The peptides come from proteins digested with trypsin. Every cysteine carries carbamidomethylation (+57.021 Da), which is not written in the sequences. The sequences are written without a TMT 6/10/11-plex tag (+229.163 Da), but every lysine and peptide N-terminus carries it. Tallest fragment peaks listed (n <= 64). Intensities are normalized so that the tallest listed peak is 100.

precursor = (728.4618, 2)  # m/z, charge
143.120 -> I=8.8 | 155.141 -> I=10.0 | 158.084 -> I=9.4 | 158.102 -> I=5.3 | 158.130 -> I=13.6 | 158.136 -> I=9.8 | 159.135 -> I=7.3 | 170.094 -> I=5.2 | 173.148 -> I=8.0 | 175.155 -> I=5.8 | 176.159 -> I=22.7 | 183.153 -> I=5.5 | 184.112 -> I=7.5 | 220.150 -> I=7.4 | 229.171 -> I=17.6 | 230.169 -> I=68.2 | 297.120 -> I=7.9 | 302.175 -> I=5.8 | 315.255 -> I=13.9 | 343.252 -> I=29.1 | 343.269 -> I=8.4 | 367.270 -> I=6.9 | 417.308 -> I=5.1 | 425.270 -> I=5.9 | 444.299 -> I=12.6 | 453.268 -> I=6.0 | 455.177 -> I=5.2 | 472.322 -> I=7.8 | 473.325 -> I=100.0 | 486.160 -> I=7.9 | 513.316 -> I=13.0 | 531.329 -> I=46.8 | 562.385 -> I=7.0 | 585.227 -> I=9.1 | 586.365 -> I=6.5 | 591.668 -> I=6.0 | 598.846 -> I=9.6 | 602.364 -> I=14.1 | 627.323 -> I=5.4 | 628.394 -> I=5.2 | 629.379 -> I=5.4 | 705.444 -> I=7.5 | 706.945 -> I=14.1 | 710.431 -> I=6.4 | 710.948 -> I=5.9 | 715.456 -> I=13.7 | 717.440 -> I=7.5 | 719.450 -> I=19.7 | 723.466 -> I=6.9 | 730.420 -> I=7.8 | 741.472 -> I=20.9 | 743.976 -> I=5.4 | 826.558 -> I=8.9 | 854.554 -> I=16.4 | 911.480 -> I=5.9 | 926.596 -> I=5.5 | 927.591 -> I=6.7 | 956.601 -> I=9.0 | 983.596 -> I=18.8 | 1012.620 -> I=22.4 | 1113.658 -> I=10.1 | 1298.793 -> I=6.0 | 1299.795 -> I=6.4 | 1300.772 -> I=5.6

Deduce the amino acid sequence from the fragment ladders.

At charge 2+, a precursor m/z of 728.4618 gives a neutral mass of 1454.909 Da.

With water plus a proton (19.018) as the starting point, the y ladder from the C-terminus reads:
y2 473.325: +454.307 = possibly K(+229.16) + P
y3 602.364: +129.039 = E
y4 715.456: +113.092 = L/I
y(n) 1012.620: +297.164 = a gap of unknown composition
y(n) 1113.658: +101.038 = T
Subtracting the last y ion from MH+: 342.26 = L/I with the terminal +229.16

b series read N-terminus first; origin at a proton (1.007):
b1 343.252: +342.245 = L/I with the terminal +229.16
b2 444.299: +101.047 = T
b3 531.329: +87.030 = S
b4 628.394: +97.065 = P
b5 741.472: +113.078 = L/I
b6 854.554: +113.082 = L/I
b7 983.596: +129.042 = E
From the final b ion to the full peptide (MH+, water subtracted): 454.31 = possibly K(+229.16) + P

These singly charged ions give only part of the sequence: LTSPLLE{454.307}. L = Leu or Ile.

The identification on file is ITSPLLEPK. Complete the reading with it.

- PK(+229.16): calculated 454.311, observed 454.307
Whole peptide: calculated 1454.911 Da, measured 1454.909.

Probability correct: 0.99
Labelled peaks: 473.325 (y2) | 602.364 (y3) | 715.456 (y4) | 1012.620 (y7) | 1113.658 (y8) | 343.252 (b1) | 444.299 (b2) | 531.329 (b3) | 628.394 (b4) | 741.472 (b5) | 854.554 (b6) | 983.596 (b7) | 513.316 (b3-H2O) | 723.466 (b5-H2O) | 315.255 (a1) | 826.558 (a6) | 719.450 (parent-H2O++) | 453.268 (int(PLLE)) | 230.169 (cleaved tag)